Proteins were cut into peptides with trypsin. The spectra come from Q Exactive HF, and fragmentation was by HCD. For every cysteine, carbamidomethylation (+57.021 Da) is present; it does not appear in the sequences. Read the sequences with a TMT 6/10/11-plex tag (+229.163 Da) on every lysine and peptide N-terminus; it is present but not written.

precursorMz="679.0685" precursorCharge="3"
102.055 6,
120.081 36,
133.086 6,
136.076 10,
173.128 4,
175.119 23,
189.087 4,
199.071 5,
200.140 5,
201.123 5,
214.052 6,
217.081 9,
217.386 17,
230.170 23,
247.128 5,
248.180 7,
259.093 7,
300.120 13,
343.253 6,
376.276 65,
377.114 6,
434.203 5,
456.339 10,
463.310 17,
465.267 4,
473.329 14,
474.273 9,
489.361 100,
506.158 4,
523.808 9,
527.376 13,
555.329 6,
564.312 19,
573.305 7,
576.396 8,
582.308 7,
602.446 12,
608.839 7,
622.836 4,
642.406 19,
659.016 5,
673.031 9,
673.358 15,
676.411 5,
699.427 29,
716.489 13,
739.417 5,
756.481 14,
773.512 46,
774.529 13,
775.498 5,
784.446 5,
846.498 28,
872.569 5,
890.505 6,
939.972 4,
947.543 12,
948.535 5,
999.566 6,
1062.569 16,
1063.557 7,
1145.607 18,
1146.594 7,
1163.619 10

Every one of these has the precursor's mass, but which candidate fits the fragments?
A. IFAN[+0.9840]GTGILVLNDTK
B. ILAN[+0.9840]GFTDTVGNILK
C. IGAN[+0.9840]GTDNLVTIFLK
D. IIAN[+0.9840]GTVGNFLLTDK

Answer: B
Per candidate, the matched b and y ions number 2 for A, 14 for B, 3 for C and 6 for D.

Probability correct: 99%
Labelled peaks: 376.28 = y1 | 489.36 = y2 | 602.45 = y3 | 716.49 = y4 | 773.51 = y5 | 343.25 = b1 | 456.34 = b2 | 527.38 = b3 | 642.41 = b4 | 699.43 = b5 | 846.50 = b6 | 947.54 = b7 | 1062.57 = b8 | 1163.62 = b9 | 756.48 = y5-NH3 | 1145.61 = b9-H2O | 1146.59 = b9-NH3 | 173.13 = internal TV-CO | 189.09 = internal TD-CO | 199.07 = internal TD-H2O | 201.12 = internal TV | 217.08 = internal TD | 120.08 = immonium F | 230.17 = tag ion